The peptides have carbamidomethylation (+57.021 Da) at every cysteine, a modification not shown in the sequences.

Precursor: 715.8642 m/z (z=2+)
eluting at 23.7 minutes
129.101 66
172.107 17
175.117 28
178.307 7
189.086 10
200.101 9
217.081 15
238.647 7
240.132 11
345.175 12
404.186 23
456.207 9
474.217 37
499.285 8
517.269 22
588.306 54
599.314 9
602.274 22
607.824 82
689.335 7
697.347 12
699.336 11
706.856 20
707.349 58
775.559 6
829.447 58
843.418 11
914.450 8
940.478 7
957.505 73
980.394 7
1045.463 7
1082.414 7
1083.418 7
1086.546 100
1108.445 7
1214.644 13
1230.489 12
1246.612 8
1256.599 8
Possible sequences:
1) SEKEQLQALNDR (99%)
Elemental formula: C58H99N19O23
Calculated mass: 1429.7161 Da
Explained intensity: 82%
Cleavages seen: 8 of 11
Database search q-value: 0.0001
Protein: Neurofilament heavy polypeptide (NEFH, P12036)
Residues: 96-107
Observed mass: 1429.714 Da
What each peak is:
1086.546	y9+
607.824	y10++
957.505	y8+
829.447	y7+
707.349	parent-NH3++
588.306	y5+
474.217	b4+
175.117	y1+
404.186	y3+
517.269	y4+
602.274	b5+
706.856	parent-H2O++
172.107	int. QA-CO
217.081	b2+
1214.644	y10+
697.347	b6-H2O+
345.175	b3+
843.418	b7+
699.336	y6-NH3+
189.086	a2+
456.207	b4-H2O+
599.314	y10-NH3++
200.101	int. QA
1256.599	b11+
914.450	b8+
499.285	int. KEQL
940.478	y8-NH3+

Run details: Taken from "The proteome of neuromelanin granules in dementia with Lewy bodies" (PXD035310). organism=Homo sapiens. Exploratory study of the proteome of neuromelanin granules and the surrounding substantia nigra tissue, isolated by laser microdissection from post-mortem brains of dementia with Lewy bodies cases and healthy controls. Global label-free data-dependent proteomics was validated by targeted parallel reaction monitoring. Proteolysis: trypsin. Mass spectrometer: Orbitrap Fusion Lumos. Fragmentation method: HCD.